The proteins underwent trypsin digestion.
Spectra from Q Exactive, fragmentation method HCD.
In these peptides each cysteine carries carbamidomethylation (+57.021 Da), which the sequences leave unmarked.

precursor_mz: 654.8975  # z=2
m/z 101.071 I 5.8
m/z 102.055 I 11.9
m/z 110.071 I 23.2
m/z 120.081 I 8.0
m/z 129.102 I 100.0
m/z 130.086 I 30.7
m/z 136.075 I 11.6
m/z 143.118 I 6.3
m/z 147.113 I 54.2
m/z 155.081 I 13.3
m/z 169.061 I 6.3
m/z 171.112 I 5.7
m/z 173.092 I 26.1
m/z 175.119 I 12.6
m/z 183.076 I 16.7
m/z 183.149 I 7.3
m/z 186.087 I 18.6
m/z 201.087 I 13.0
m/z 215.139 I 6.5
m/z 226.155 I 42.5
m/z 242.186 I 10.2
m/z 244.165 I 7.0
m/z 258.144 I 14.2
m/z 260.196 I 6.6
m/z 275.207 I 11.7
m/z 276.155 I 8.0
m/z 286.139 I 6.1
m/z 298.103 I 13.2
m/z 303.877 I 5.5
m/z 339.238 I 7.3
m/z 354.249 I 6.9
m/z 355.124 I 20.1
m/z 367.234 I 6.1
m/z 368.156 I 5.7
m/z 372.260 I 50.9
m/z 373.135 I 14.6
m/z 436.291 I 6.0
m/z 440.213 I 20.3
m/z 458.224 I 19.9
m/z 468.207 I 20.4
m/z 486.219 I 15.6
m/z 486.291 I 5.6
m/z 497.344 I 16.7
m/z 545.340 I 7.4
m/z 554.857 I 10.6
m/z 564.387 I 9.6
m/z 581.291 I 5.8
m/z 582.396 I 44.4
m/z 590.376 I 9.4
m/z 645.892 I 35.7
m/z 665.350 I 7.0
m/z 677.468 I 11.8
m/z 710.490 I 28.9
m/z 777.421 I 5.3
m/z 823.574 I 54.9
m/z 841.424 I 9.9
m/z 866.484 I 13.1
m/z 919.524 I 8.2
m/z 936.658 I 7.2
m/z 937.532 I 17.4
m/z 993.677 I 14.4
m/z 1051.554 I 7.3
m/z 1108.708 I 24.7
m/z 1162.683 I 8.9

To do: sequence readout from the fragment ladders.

The precursor, m/z 654.8975 with charge state 2+, has neutral mass 1307.780 Da.

Take water plus a proton (19.018) as the start and read the y series from the C-terminus:
y1 147.113: +128.095 = K
y2 275.207: +128.094 = K
y3 372.260: +97.053 = P
y5 582.396: +210.136 = possibly L/I + P (order not shown)
y6 710.490: +128.094 = K
y7 823.574: +113.084 = L/I
y8 936.658: +113.084 = L/I
y9 993.677: +57.019 = G
y10 1108.708: +115.031 = D
How far from the last y ion to MH+? 200.08 = possibly A + E (order not shown)

b ladder from the N-terminus, baseline proton = 1.007:
b2 201.087: +200.080 = possibly A + E (order not shown)
b4 373.135: +172.048 = possibly D + G (order not shown)
b5 486.219: +113.084 = L/I
b 937.532: +451.313 = a stretch of undetermined residues
b 1162.683: +225.151 = possibly K + P (order not shown)
Delta mass, final b ion to full peptide (MH+ minus water): 128.09 = K

These steps get as far as (200.080 Da)DGLLK(210.136 Da)PKK, leaving the gaps open. Leu and Ile weigh the same, so both are written L.

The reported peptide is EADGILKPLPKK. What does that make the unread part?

The gap of 200.080 is EA, calculated 200.080.
The gap of 210.136 is PL, calculated 210.137.
Peptide mass: 1307.781 Da (calculated).

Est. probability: 99%
Peak identities: a1 102.055, y1-H2O 129.102, y1-NH3 130.086, int GI-CO 143.118, y1 147.113, int GI 171.112, a2 173.092, b2-H2O 183.076, b2 201.087, int KP 226.155, int LK 242.186, y2 275.207, int DGI 286.139, b3-H2O 298.103, int LKP 339.238, y3-H2O 354.249, b4-H2O 355.124, y3 372.260, b4 373.135, int KPLP 436.291, a5 458.224, b5-H2O 468.207, b5 486.219, y9^2+ 497.344, y10^2+ 554.857, b6-H2O 581.291, y5 582.396, y11^2+ 590.376, precursor-H2O^2+ 645.892, y6 710.490, y7 823.574, b9-H2O 919.524, y8 936.658, b9 937.532, y9 993.677, y10 1108.708, b11 1162.683